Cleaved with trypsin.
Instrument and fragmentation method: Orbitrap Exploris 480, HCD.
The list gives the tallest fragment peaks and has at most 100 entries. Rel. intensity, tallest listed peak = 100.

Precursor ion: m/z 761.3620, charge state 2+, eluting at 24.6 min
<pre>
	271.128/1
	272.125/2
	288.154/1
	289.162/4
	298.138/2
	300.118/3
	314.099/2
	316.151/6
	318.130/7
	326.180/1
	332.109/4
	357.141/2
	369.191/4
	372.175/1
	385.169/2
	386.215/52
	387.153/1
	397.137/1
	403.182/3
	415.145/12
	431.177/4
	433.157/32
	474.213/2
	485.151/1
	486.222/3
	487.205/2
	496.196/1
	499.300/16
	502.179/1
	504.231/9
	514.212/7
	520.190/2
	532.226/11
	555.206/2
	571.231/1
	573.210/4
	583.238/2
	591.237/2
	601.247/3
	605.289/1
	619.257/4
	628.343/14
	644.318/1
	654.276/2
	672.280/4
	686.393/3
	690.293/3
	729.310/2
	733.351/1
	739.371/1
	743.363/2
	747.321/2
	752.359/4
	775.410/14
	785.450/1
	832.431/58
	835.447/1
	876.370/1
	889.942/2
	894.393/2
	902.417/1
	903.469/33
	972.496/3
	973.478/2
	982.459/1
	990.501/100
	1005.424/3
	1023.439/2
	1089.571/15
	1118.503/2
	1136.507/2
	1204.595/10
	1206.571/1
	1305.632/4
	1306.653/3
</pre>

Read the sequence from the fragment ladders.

At charge 2+, a precursor m/z of 761.3620 gives a neutral mass of 1520.709 Da.

We read the y series from the C-terminus, starting from water plus a proton (19.018):
y(n) 289.162: +270.144 = tentatively N + R, order unknown
y(n) 386.215: +97.053 = P
y(n) 499.300: +113.085 = L/I
y(n) 628.343: +129.043 = E
y(n) 775.410: +147.067 = F
y(n) 832.431: +57.021 = G
y(n) 903.469: +71.038 = A
y(n) 990.501: +87.032 = S
y(n) 1089.571: +99.070 = V
y(n) 1204.595: +115.024 = D
Subtracting the last y ion from MH+: 317.12 = tentatively M + W, order unknown

b ladder (N-terminus first), start = proton (1.007):
b(n) 318.130: +317.123 = tentatively M + W, order unknown
b(n) 433.157: +115.027 = D
b(n) 532.226: +99.069 = V
b(n) 619.257: +87.031 = S
b(n) 690.293: +71.036 = A
b(n) 747.321: +57.028 = G
b(n) 894.393: +147.072 = F
b(n) 1136.507: +242.114 = tentatively E + L/I, or N + Q, order unknown

Together the steps give [317.123 Da]DVSAGFELP[270.144 Da], with each open stretch written as its mass. L = Leu or Ile.

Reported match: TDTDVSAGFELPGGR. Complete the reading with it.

TDT weighs 317.122, for the gap of 317.123.
GGR weighs 270.144, for the gap of 270.144.
Total: 1520.711 Da calculated, 1520.709 Da from the precursor.

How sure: 99%
Interpreted peaks: [(289.162, "y3+"), (298.138, "int. TDV-H2O"), (300.118, "b3-H2O+"), (314.099, "int. DTD-H2O"), (316.151, "int. TDV"), (318.130, "b3+"), (332.109, "int. DTD"), (369.191, "y4-NH3+"), (386.215, "y4+"), (403.182, "int. TDVS"), (415.145, "b4-H2O+"), (431.177, "int. DTDV"), (433.157, "b4+"), (499.300, "y5+"), (504.231, "a5+"), (514.212, "b5-H2O+"), (532.226, "b5+"), (601.247, "b6-H2O+"), (619.257, "b6+"), (628.343, "y6+"), (644.318, "y13-H2O++"), (672.280, "b7-H2O+"), (690.293, "b7+"), (729.310, "b8-H2O+"), (747.321, "b8+"), (752.359, "parent-H2O++"), (775.410, "y7+"), (832.431, "y8+"), (876.370, "b9-H2O+"), (894.393, "b9+"), (903.469, "y9+"), (972.496, "y10-H2O+"), (973.478, "y10-NH3+"), (990.501, "y10+"), (1005.424, "b10-H2O+"), (1089.571, "y11+"), (1118.503, "b11-H2O+"), (1136.507, "b11+"), (1204.595, "y12+")]